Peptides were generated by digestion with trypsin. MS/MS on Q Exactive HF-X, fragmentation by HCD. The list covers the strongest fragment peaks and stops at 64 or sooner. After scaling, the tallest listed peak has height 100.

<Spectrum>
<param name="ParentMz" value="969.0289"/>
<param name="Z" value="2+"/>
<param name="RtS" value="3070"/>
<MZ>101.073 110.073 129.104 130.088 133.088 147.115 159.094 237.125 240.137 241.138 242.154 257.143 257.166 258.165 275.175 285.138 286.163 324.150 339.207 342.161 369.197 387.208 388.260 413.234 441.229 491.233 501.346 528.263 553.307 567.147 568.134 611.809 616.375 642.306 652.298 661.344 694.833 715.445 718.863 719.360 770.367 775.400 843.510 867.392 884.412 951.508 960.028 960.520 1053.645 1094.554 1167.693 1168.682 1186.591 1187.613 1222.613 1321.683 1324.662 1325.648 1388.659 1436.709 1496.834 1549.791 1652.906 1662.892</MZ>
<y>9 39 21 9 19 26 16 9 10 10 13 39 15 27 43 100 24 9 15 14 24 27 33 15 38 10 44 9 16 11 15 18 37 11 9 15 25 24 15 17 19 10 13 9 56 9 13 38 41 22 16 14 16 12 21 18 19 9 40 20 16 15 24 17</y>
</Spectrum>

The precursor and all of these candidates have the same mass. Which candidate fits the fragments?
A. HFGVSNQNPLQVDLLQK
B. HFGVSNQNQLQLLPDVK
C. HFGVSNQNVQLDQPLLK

A fits best. Number of matched b and y ions: 28 for A, 12 for B and 12 for C.

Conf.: confident
Fragment annotation: Q immonium = 101.073 | H immonium = 110.073 | y_1-H2O = 129.104 | y_1-NH3 = 130.088 | y_1 = 147.115 | internal LQ = 242.154 | a_2 = 257.143 | y_2-H2O = 257.166 | y_2 = 275.175 | b_2 = 285.138 | b_3-H2O = 324.150 | internal PLQ = 339.207 | b_3 = 342.161 | y_3 = 388.260 | a_4 = 413.234 | b_4 = 441.229 | b_9^2 = 491.233 | y_4 = 501.346 | b_5 = 528.263 | internal PLQVD = 553.307 | b_11^2 = 611.809 | y_5 = 616.375 | b_6 = 642.306 | b_12^2 = 661.344 | y_6 = 715.445 | b_13^2 = 718.863 | b_13^2+i = 719.360 | b_7 = 770.367 | b_14^2 = 775.400 | y_7 = 843.510 | b_8-NH3 = 867.392 | b_8 = 884.412 | p-H2O^2 = 960.028 | p-NH3^2 = 960.520 | y_9 = 1053.645 | b_10 = 1094.554 | y_10 = 1167.693 | b_11 = 1222.613 | b_12 = 1321.683 | b_13 = 1436.709 | y_13 = 1496.834 | b_14 = 1549.791 | y_15 = 1652.906 | b_15 = 1662.892